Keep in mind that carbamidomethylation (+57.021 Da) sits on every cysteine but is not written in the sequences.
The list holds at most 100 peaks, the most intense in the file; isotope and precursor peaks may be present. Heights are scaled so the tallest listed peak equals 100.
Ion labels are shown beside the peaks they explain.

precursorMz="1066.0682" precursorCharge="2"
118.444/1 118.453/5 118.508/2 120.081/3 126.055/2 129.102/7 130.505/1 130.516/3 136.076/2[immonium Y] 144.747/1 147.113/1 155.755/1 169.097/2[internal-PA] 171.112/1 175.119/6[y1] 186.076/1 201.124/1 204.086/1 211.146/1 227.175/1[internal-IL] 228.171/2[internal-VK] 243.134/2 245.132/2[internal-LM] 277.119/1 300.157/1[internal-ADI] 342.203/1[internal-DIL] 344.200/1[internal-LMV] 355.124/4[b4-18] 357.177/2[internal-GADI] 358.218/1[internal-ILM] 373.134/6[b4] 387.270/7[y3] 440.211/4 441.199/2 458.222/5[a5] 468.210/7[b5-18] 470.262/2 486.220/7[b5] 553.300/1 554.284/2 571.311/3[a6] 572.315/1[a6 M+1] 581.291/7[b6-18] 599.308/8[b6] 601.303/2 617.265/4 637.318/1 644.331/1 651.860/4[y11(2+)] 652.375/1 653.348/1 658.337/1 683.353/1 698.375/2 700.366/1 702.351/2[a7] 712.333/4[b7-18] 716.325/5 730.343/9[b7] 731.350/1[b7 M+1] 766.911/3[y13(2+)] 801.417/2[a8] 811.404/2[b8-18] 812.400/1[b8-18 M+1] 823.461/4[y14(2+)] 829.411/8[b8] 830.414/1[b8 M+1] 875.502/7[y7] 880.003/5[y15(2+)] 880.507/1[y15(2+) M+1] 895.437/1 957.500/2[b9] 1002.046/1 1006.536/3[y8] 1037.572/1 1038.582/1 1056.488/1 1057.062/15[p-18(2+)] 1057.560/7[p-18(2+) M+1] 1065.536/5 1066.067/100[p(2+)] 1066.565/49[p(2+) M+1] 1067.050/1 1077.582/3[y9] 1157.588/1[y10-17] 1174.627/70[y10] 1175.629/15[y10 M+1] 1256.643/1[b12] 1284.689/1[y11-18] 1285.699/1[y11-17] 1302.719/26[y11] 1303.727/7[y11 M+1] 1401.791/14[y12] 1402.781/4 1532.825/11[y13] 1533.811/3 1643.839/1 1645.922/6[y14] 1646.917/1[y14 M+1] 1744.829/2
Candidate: EGADILMVKPAMPYLDVIR, 0.99
Precursor error: +0.1 ppm; Intensity explained: 84%; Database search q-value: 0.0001; Precursor neutral mass: 2130.122 Da; Order not shown by the fragments: E1-D4, P13-D16, V17-I18

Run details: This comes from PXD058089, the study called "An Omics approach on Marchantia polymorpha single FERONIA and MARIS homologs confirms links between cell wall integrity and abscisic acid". Taxon: Marchantia polymorpha. Experimental condition: run type: fraction series; material: thallus with rhizoids; pooled conditions: Tak-1, Tak-2, Mpfer-1, Mpmri-1; extract: strong cation exchange fractionation; fraction: SCX fraction 7. Proteins were digested with trypsin. Acquired on Q Exactive Plus with HCD.